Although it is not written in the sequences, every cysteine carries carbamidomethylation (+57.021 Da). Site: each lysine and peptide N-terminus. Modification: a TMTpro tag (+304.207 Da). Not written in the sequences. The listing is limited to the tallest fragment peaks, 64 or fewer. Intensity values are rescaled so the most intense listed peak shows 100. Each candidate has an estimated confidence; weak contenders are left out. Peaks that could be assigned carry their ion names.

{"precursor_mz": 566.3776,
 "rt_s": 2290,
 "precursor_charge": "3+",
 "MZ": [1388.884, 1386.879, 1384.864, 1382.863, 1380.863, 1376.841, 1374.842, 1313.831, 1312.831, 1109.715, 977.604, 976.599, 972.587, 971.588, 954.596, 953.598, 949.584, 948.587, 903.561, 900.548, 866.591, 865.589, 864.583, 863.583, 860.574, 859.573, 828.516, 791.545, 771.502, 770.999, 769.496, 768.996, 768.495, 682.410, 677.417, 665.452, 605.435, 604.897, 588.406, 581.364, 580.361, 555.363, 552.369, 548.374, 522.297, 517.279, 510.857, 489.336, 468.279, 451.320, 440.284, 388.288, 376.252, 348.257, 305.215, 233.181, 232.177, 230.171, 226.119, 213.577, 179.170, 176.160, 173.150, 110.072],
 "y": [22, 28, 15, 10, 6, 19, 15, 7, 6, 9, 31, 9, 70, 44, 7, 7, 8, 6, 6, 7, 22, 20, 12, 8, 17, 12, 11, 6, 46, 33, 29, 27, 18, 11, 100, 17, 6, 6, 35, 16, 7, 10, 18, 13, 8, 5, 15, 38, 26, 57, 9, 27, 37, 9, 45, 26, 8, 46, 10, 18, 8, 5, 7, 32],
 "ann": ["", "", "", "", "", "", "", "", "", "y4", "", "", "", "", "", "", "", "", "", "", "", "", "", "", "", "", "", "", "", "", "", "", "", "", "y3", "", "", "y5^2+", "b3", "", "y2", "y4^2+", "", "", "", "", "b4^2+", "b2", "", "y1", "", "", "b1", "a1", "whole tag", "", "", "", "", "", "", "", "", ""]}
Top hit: ALVKPEK
ID confidence: almost certain, 99%
Other possibilities: nothing close
Elemental formula: C60[13C]21H140N12[15N]6O19
Error: +2.4 ppm
Bond coverage: 6 of 6
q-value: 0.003
Protein match: Programmed cell death protein 5 (PDCD5, O14737)
Residues: 60-66
Protein's organism: Homo sapiens
Specificity: one end was not made by the enzyme
Stretches of unproven order: none

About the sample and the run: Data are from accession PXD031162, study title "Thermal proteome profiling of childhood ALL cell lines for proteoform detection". Sample: Homo sapiens. Experimental condition: material: cells; health: childhood B cell precursor acute lymphoblastic leukemia; extract: soluble protein after heat treatment; fraction: 55. Digestion of the proteins employed trypsin. Note that the data were acquired on Q Exactive HF with HCD fragmentation.